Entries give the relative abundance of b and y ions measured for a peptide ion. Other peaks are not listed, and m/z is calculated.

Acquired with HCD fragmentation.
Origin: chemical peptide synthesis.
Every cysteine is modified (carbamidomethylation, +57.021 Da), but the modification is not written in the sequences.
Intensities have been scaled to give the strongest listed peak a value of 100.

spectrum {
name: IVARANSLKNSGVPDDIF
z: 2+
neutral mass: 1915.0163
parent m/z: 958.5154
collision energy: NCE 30
166.086 (3.00) [y1] 213.160 (5.00) [b2] 279.170 (3.00) [y2] 440.298 (8.00) [b4] 511.335 (4.00) [b5]
534.320 (3.00) [b10^2] 606.277 (100.00) [y5] 625.378 (11.00) [b6] 655.881 (14.00) [b13^2] 704.407 (4.00) [b14^2]
705.345 (5.00) [y6] 712.410 (9.00) [b7] 761.920 (17.00) [b15^2] 819.434 (42.99) [b16^2] 825.494 (32.01) [b8]
849.399 (2.00) [y8] 875.976 (20.00) [b17^2] 953.589 (24.00) [b9] 1067.632 (11.00) [b10] 1091.537 (4.00) [y10]
1154.664 (6.00) [b11] 1211.686 (12.00) [b12] 1310.754 (95.02) [b13]
}

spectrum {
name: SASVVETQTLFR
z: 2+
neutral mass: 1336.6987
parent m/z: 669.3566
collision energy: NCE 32
159.076 (32.01) [b2] 175.119 (12.00) [y1] 246.108 (39.99) [b3] 322.187 (15.00) [y2] 345.177 (18.99) [b4]
435.271 (7.00) [y3] 444.245 (5.00) [b5] 497.272 (1.00) [y8^2] 536.319 (16.00) [y4] 573.288 (2.00) [b6]
664.378 (16.00) [y5] 765.425 (50.98) [y6] 894.468 (91.02) [y7] 993.536 (100.00) [y8] 1092.605 (12.00) [y9]
1179.637 (13.00) [y10]
}

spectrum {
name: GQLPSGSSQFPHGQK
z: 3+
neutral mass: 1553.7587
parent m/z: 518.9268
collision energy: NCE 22
186.087 (34.01) [b2] 299.171 (15.00) [b3] 536.762 (1.00) [y10^2] 566.305 (2.00) [y5] 580.278 (3.00) [y11^2]
628.805 (100.00) [y12^2] 685.347 (23.00) [y13^2]
}

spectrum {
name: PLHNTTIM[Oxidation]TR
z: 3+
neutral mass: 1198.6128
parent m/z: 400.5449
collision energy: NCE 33
174.605 (5.06) [b3^2] 175.119 (26.59) [y1] 211.144 (5.06) [b2] 231.627 (26.59) [b4^2] 268.647 (10.13) [y4^2]
276.167 (35.45) [y2] 282.150 (26.59) [b5^2] 332.674 (2.53) [b6^2] 348.203 (40.50) [b3] 423.202 (100.00) [y3]
462.246 (17.72) [b4] 495.245 (6.33) [y8^2] 536.286 (63.28) [y4] 563.294 (10.13) [b5] 637.334 (29.13) [y5]
664.341 (11.40) [b6] 738.381 (6.33) [y6] 852.424 (6.33) [y7]
}

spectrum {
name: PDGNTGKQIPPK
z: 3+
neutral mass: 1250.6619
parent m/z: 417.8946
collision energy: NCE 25
147.113 (12.00) [y1] 213.087 (9.00) [b2] 244.166 (32.01) [y2] 270.108 (1.00) [b3] 341.218 (85.99) [y3]
355.732 (3.00) [y6^2] 384.151 (5.00) [b4] 384.242 (3.00) [y7^2] 399.691 (16.00) [b8^2] 434.766 (3.00) [y8^2]
454.302 (11.00) [y4] 456.233 (39.99) [b9^2] 485.199 (3.00) [b5] 491.788 (3.00) [y9^2] 504.759 (14.00) [b10^2]
520.298 (35.01) [y10^2] 542.221 (4.00) [b6] 553.285 (5.00) [b11^2] 577.812 (100.00) [y11^2] 582.361 (10.00) [y5]
670.315 (13.00) [b7] 710.456 (3.00) [y6] 767.477 (4.00) [y7] 798.374 (9.00) [b8] 868.525 (1.00) [y8]
911.458 (12.00) [b9]
}

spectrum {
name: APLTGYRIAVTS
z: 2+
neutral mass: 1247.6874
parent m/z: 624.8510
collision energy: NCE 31
106.050 (6.00) [y1] 169.097 (71.00) [b2] 207.098 (58.01) [y2] 282.181 (23.00) [b3] 306.166 (3.00) [y3]
377.203 (1.00) [y4] 380.211 (2.00) [b7^2] 383.229 (16.00) [b4] 436.753 (24.00) [b8^2] 440.250 (3.00) [b5]
472.272 (33.01) [b9^2] 521.806 (20.00) [b10^2] 572.330 (12.00) [b11^2] 589.332 (39.99) [y11^2] 603.314 (2.00) [b6]
646.388 (6.00) [y6] 759.415 (5.00) [b7] 809.452 (12.00) [y7] 866.473 (58.01) [y8] 872.499 (10.00) [b8]
943.536 (22.00) [b9] 967.521 (100.00) [y9] 1042.604 (37.99) [b10] 1080.605 (52.98) [y10] 1143.652 (2.00) [b11]
1177.658 (4.00) [y11]
}

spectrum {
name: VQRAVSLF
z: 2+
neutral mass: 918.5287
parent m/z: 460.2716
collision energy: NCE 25
166.086 (81.01) [y1] 228.134 (3.00) [b2] 279.170 (24.00) [y2] 321.190 (7.00) [b6^2] 366.202 (5.00) [y3]
377.732 (6.00) [b7^2] 384.235 (3.00) [b3] 455.272 (3.00) [b4] 554.341 (33.01) [b5] 641.373 (64.99) [b6]
692.409 (12.00) [y6] 754.457 (100.00) [b7] 820.468 (9.00) [y7]
}

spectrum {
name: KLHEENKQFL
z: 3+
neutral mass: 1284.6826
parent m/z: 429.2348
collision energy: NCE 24
132.102 (100.00) [y1] 190.126 (4.00) [b3^2] 242.186 (5.00) [b2] 254.648 (10.00) [b4^2] 279.170 (39.99) [y2]
319.169 (24.00) [b5^2] 379.245 (23.00) [b3] 407.229 (5.00) [y3] 440.238 (16.00) [b7^2] 454.230 (8.00) [y7^2]
504.267 (37.01) [b8^2] 522.759 (6.00) [y8^2] 535.324 (10.00) [y4] 577.801 (91.02) [b9^2] 579.301 (32.01) [y9^2]
649.367 (23.00) [y5] 751.373 (6.00) [b6] 778.409 (9.00) [y6] 879.468 (12.00) [b7] 907.452 (6.00) [y7]
}

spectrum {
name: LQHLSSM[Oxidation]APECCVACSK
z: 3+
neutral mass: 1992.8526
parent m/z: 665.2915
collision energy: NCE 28
147.113 (4.00) [y1] 234.145 (9.00) [y2] 242.150 (2.00) [b2] 379.209 (7.00) [b3] 394.175 (13.00) [y3]
407.200 (13.00) [b7^2] 442.675 (6.00) [y7^2] 442.718 (7.00) [b8^2] 465.213 (23.00) [y4] 491.245 (3.00) [b9^2]
492.293 (6.00) [b4] 555.722 (100.00) [y9^2] 564.281 (12.00) [y5] 579.325 (3.00) [b5] 591.241 (11.00) [y10^2]
635.781 (2.00) [b11^2] 666.357 (4.00) [b6] 715.797 (3.00) [b12^2] 724.312 (21.00) [y6] 765.331 (1.00) [b13^2]
800.849 (2.00) [b14^2] 813.392 (17.00) [b7] 876.862 (4.00) [y15^2] 884.429 (41.99) [b8] 1013.385 (15.00) [y8]
1110.438 (42.99) [y9] 1181.475 (4.00) [y10]
}

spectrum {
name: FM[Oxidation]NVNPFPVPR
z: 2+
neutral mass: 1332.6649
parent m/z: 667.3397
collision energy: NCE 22
175.119 (3.00) [y1] 272.172 (52.00) [y2] 295.111 (35.01) [b2] 371.240 (4.00) [y3] 409.154 (18.99) [b3]
468.293 (46.00) [y4] 508.222 (52.98) [b4] 520.288 (1.00) [y9^2] 593.805 (7.00) [y10^2] 615.361 (8.00) [y5]
622.265 (42.99) [b5] 712.414 (100.00) [y6] 719.318 (4.00) [b6] 826.457 (83.01) [y7] 866.387 (17.00) [b7]
925.525 (12.00) [y8] 963.439 (2.00) [b8] 1039.568 (38.99) [y9] 1062.508 (18.01) [b9] 1159.560 (1.00) [b10]
}

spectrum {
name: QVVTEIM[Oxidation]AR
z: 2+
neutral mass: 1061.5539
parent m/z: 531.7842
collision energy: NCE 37
175.119 (29.54) [y1] 228.134 (40.92) [b2] 246.156 (15.91) [y2] 327.203 (9.09) [b3] 368.687 (2.27) [y6^2]
393.191 (20.46) [y3] 506.276 (61.38) [y4] 635.318 (50.00) [y5] 736.366 (100.00) [y6] 835.434 (72.71) [y7]
}

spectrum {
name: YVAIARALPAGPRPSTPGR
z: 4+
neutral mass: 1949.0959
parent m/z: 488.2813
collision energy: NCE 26
263.139 (5.00) [b2] 364.868 (2.00) [y11^3] 501.955 (3.00) [y15^3] 539.650 (6.00) [y16^3] 546.799 (8.00) [y11^2]
563.329 (100.00) [y17^3] 596.352 (15.00) [y18^3]
}

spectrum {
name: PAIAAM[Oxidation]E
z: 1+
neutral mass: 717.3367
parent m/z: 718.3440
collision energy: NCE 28
169.097 (13.00) [b2] 282.181 (33.01) [b3] 295.096 (29.00) [y2] 353.218 (68.99) [b4] 366.133 (31.01) [y3]
424.255 (100.00) [b5] 437.170 (50.98) [y4] 550.254 (37.01) [y5] 571.291 (64.99) [b6] 621.291 (5.00) [y6]
}